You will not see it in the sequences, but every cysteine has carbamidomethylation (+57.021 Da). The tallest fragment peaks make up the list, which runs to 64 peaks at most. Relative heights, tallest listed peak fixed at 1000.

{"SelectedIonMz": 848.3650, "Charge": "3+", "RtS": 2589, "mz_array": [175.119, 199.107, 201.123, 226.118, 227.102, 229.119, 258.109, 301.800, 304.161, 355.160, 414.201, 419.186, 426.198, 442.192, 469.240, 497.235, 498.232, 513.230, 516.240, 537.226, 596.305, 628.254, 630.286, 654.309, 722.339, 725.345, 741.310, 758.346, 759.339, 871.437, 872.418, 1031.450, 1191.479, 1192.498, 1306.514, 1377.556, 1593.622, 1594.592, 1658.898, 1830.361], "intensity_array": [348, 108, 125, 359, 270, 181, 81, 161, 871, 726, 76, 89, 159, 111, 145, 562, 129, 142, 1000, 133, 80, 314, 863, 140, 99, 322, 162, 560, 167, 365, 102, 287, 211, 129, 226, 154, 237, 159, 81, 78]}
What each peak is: y4+ 516.24; y2+ 304.16; y5+ 630.29; int. PEQ 355.16; int. PEQAA 497.24; y6+ 758.35; y7+ 871.44; int. PQ 226.12; y1+ 175.12; b7+ 725.35; int. PQSEAD 628.25; y8+ 1031.45; int. EP 227.10; y13+ 1593.62; y10+ 1306.51; y9+ 1191.48; b2+ 229.12; y6-NH3+ 741.31; int. PEQA 426.20; y11+ 1377.56; int. PQSEA 513.23; b6+ 654.31; y4-H2O+ 498.23; a2+ 201.12; int. PQSE 442.19; int. EP-CO 199.11; y3+ 419.19; int. EQ 258.11
Possible peptides:
  VEPEQAAPQSEADCCLQNPDER - 99%
Molecular formula: C101H159N31O42S2
Calculated monoisotopic mass: 2542.0700 Da
Mass error: +1.2 ppm
Species: Mus musculus
Stretches of unproven order: V1-E2, P3-A6, P8-Q9, S10-E11

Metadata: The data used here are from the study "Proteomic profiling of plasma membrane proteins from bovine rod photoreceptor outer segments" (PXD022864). Organisms in this study: Bos taurus and Mus musculus. Recorded for this sample: material: retina serial section; section number: 2. Protein digestion was performed with trypsin. Precursors were fragmented using HCD; instrument: Q Exactive HF.